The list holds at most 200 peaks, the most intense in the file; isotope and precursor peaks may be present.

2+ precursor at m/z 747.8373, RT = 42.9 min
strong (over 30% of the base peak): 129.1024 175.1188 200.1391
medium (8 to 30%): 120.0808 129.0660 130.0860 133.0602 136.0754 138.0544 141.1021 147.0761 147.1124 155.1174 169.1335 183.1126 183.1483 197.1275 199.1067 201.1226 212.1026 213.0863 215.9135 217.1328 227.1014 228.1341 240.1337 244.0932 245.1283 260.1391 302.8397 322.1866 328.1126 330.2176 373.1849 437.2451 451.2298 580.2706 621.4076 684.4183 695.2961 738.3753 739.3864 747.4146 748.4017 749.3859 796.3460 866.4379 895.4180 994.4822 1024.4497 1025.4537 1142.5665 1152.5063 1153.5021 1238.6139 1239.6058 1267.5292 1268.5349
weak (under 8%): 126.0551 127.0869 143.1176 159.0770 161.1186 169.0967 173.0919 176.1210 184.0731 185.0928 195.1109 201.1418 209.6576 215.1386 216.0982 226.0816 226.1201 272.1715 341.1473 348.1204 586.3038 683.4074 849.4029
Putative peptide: NIDQEVTDEEFR
Probability correct: 99%
Competing matches: none found
Calculated monoisotopic mass: 1493.6634 Da; Mass error: -2.3 ppm; Matched intensity: 29%; Bonds covered: 10 of 11; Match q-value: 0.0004; Precursor neutral mass: 1493.660 Da; Stretches of unproven order: N1-I2
Peak assignments: 175.1188 = y1, 322.1866 = y2, 451.2298 = y3, 580.2706 = y4, 695.2961 = y5, 796.3460 = y6, 895.4180 = y7, 1024.4497 = y8, 1152.5063 = y9, 1267.5292 = y10, 228.1341 = b2, 200.1391 = a2, 120.0808 = imm. F, 176.1210 = y1 iso1, 201.1418 = a2 iso1, 1025.4537 = y8 iso1, 1153.5021 = y9 iso1, 1268.5349 = y10 iso1

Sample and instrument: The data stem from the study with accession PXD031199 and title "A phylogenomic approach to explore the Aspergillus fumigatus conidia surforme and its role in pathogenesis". The digesting enzyme was trypsin. Data were collected on Q Exactive HF.